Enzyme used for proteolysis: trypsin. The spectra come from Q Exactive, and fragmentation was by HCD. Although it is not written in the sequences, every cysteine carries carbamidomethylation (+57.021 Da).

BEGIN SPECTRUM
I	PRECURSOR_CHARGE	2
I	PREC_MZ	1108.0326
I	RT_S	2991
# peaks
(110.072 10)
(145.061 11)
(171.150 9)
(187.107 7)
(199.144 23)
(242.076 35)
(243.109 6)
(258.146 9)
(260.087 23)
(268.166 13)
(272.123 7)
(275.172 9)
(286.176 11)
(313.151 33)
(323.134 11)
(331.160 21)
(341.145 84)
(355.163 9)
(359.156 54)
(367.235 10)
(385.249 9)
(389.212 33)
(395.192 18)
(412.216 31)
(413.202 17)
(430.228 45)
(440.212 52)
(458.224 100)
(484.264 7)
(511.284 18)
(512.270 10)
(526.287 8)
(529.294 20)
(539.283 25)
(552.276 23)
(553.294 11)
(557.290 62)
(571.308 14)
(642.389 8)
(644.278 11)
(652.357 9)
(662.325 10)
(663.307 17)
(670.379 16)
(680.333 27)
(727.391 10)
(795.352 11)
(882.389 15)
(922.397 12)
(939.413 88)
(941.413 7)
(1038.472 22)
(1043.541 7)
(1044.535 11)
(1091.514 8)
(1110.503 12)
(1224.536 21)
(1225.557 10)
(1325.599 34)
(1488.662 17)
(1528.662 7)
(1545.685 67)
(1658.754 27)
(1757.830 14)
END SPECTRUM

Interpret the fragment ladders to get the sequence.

The 2+ precursor at m/z 1108.0326 corresponds to a neutral mass of 2214.051 Da.

The y series is read from the C-terminus and starts from water plus a proton (19.018):
y2 275.172: +256.154 = a mass that would fit K + Q
y3 389.212: +114.040 = N
y4 552.276: +163.064 = Y
y5 680.333: +128.057 = Q
y6 795.352: +115.019 = D
y7 882.389: +87.037 = S
y8 939.413: +57.024 = G
y9 1038.472: +99.059 = V
y ion 1224.536: +186.064 = a mass that would fit W, or A + D, or E + G
y ion 1325.599: +101.063 = T
y ion 1488.662: +163.063 = Y
y ion 1545.685: +57.023 = G
y ion 1658.754: +113.069 = L/I
y ion 1757.830: +99.076 = V
Interval from the last y ion to the full peptide (MH+): 457.23 = a gap of unknown composition

Take a proton (1.007) as the start and read the b series from the N-terminus:
b ion 260.087: +259.080 = a mass that would fit C(+57.02) + V, or M + Q
b ion 359.156: +99.069 = V
b ion 458.224: +99.068 = V
b ion 557.290: +99.066 = V
b ion 670.379: +113.089 = L/I
b ion 727.391: +57.012 = G

The steps fix [259.080 Da]VVVLGYT[186.064 Da]VGSDQYN[256.154 Da], where a mass stands for residues that they leave open. I and L are not distinguished.

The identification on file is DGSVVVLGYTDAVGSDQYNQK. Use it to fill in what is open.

Gap 259.080 -> DGS (259.080)
Gap 186.064 -> DA (186.064)
Gap 256.154 -> QK (256.154)
The peptide's calculated mass is 2214.044 Da.

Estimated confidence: 0.99
Fragment ions: 275.172 y2; 389.212 y3; 552.276 y4; 680.333 y5; 795.352 y6; 882.389 y7; 939.413 y8; 1038.472 y9; 1224.536 y11; 1325.599 y12; 663.307 y12(2+); 1488.662 y13; 1545.685 y14; 1658.754 y15; 1757.830 y16; 260.087 b3; 359.156 b4; 458.224 b5; 557.290 b6; 670.379 b7; 727.391 b8; 258.146 y2-NH3; 922.397 y8-NH3; 1091.514 y10-H2O; 1528.662 y14-NH3; 242.076 b3-H2O; 341.145 b4-H2O; 440.212 b5-H2O; 539.283 b6-H2O; 652.357 b7-H2O; 145.061 a2; 331.160 a4; 430.228 a5; 529.294 a6; 171.150 int. VV-CO; 187.107 int. SV; 199.144 int. VV; 243.109 int. NQ; 268.166 int. SVV-H2O; 286.176 int. SVV